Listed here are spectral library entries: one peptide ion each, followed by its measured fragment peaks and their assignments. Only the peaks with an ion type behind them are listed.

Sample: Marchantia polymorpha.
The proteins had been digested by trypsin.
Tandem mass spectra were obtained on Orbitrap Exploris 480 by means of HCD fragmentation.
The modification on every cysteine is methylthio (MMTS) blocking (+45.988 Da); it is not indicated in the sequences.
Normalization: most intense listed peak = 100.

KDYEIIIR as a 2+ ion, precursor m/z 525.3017
136.075 6 Imm-Y
158.092 2 y1-17
175.119 22 y1
199.180 2 II-28 internal
226.118 10 b2-18
227.102 9 b2-17
227.175 3 II internal
244.129 8 b2
251.102 3 DY-28 internal
265.117 1 YE-28 internal
271.176 5 y2-17
279.097 3 DY internal
288.202 5 y2
293.113 4 YE internal
356.218 2 EII internal
384.259 3 y3-17
389.180 2 b3-18
390.165 2 b3-17
401.286 10 y3
406.196 4 YEI internal
407.193 3 b3
408.140 9 DYE internal
514.370 25 y4
516.297 4 parent-18^2+
516.789 10 parent-17^2+
518.221 1 b4-18
519.208 1 b4-17
519.279 1 YEII internal
521.223 6 DYEI internal
536.233 2 b4
621.323 1 a5
625.402 2 y5-18
632.291 1 b5-17
643.412 23 y5
649.317 3 b5
734.406 1 a6
762.402 3 b6
789.447 2 y6-17
806.476 66 y6
903.491 2 y7-18
921.502 100 y7
Match confidence: confident

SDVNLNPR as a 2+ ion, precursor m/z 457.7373
158.092 2 y1-17
175.071 26 a2
175.119 12 y1
186.123 4 VN-28 internal
187.107 10 DV-28 internal
200.139 4 NL-28 internal
203.066 35 b2
214.118 10 VN internal
215.102 2 DV internal
228.134 7 NL internal
255.145 20 y2-17
272.171 31 y2
274.139 2 a3
284.124 4 b3-18
302.134 5 b3
342.177 2 NLN internal
369.188 8 y3-17
386.214 26 y3
399.151 2 b4-17
499.298 42 y4
596.314 15 y5-17
613.340 100 y5
695.382 5 y6-17
712.408 39 y6
827.432 6 y7
Match confidence: confident

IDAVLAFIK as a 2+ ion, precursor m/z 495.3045
129.102 30 y1-18
201.123 71 a2
229.118 100 b2
260.196 31 y2
300.155 31 b3
478.302 39 y4
591.387 41 y5
761.491 45 y7
876.520 66 y8
Match confidence: confident

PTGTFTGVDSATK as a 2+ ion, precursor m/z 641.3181
120.080 30 Imm-F
129.102 36 y1-18
130.086 14 y1-17
147.113 35 y1
159.076 13 TG internal
171.113 100 a2
181.096 14 b2-18
199.107 69 b2
203.066 12 DS internal
221.129 8 TF-28 internal
238.118 25 b3-18
242.113 8 TGT-18 internal
248.160 32 y2
249.124 10 TF internal
256.129 20 b3
260.124 7 TGT internal
319.198 12 y3
329.182 12 a4
339.166 25 b4-18
357.176 26 b4
373.173 8 TGVD internal
406.229 46 y4
476.250 7 a5
486.233 10 b5-18
504.246 8 b5
521.255 36 y5
587.282 9 b6-18
620.324 11 y6
632.312 9 parent-18^2+
662.318 10 b7
677.345 58 y7
778.393 81 y8
876.413 7 b9
907.456 8 y9-18
925.461 53 y9
1026.509 21 y10
1065.521 19 y11-18
1083.530 95 y11
1166.572 15 y12-18
1184.577 78 y12
Match confidence: confident